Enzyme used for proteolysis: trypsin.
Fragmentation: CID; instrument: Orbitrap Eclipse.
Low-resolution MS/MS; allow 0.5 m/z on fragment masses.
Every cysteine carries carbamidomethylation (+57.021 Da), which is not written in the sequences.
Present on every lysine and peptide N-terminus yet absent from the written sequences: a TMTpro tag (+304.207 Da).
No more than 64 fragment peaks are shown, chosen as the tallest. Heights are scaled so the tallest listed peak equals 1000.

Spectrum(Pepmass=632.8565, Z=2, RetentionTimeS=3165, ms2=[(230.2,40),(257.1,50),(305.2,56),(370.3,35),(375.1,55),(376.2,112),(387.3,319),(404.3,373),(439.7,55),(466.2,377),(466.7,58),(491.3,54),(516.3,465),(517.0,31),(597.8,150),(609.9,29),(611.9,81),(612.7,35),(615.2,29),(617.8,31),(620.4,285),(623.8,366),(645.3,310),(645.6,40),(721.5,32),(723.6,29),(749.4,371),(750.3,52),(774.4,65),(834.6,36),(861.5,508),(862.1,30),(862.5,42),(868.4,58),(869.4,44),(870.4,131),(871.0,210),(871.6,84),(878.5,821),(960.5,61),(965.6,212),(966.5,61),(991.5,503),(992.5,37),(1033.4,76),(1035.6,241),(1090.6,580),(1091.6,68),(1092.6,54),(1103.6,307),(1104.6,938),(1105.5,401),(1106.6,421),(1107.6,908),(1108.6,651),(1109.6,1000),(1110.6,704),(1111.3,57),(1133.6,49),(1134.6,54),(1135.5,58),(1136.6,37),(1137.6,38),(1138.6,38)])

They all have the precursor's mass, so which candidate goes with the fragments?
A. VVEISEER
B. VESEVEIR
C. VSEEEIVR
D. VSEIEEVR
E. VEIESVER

The answer is C, VSEEEIVR.

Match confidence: very high
Explained peaks: y2-NH3 = 257.1, y3-NH3 = 370.3, a1 = 376.2, y3 = 387.3, b1 = 404.3, b2 = 491.3, y4 = 516.3, b3 = 620.4, precursor-H2O++ = 623.8, y5 = 645.3, b4 = 749.4, b4 isotope = 750.3, y6 = 774.4, y7 = 861.5, b5 = 878.5, b6 = 991.5, b6 isotope = 992.5, b7 = 1090.6, b7 isotope = 1091.6